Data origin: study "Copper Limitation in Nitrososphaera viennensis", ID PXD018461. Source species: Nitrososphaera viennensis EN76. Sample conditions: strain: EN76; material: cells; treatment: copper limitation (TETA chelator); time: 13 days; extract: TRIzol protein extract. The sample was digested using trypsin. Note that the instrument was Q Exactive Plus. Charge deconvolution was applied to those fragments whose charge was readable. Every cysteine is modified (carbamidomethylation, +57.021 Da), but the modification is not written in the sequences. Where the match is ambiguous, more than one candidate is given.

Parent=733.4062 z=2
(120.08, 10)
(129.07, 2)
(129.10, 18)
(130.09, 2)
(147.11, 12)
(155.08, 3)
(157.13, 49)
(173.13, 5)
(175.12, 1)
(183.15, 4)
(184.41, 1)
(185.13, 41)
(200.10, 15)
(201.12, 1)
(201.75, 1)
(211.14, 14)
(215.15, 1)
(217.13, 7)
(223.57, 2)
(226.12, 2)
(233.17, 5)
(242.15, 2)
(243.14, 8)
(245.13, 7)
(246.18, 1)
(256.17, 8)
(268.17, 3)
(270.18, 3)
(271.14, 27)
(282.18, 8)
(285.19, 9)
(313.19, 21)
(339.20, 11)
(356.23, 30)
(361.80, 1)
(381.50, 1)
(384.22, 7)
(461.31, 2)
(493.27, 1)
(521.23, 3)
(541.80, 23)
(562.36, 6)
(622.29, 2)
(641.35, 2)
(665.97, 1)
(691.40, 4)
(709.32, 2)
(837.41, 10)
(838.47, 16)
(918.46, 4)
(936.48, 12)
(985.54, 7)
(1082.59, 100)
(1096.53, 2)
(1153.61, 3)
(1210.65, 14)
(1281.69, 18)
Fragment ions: 120.08 = Imm-F, 129.07 = AG internal, 129.10 = y1-H2O, 130.09 = y1-NH3, 147.11 = y1, 157.13 = a2, 185.13 = b2, 200.10 = AGA internal, 217.13 = PF-CO internal, 226.12 = GAP internal, 242.15 = LAG internal, 245.13 = PF internal, 246.18 = y2, 256.17 = b3, 285.19 = a4, 313.19 = b4, 356.23 = a5, 384.22 = b5, 461.31 = y4, 493.27 = y8 2+, 541.80 = y9 2+, 562.36 = y5, 622.29 = PFFET internal, 641.35 = y12 2+, 691.40 = y6, 709.32 = PFFETS internal, 838.47 = y7, 985.54 = y8, 1082.59 = y9, 1153.61 = y10, 1210.65 = y11, 1281.69 = y12
Putative peptide: ALAGAPFFETSKVK
ID confidence: very strong, 99%
Alternative assignments: none found
Precursor error: +0.1 ppm | Share of listed intensity explained: 77% | Backbone bonds with an ion: 11 of 13 | Source protein: L-aspartate dehydrogenase (nadX, A0A060HLV1) | Protein positions: 159-172 | Organism: Nitrososphaera viennensis | Precursor neutral mass: 1464.798 Da | Residues whose order the peaks leave open: A1-L2, S11-K12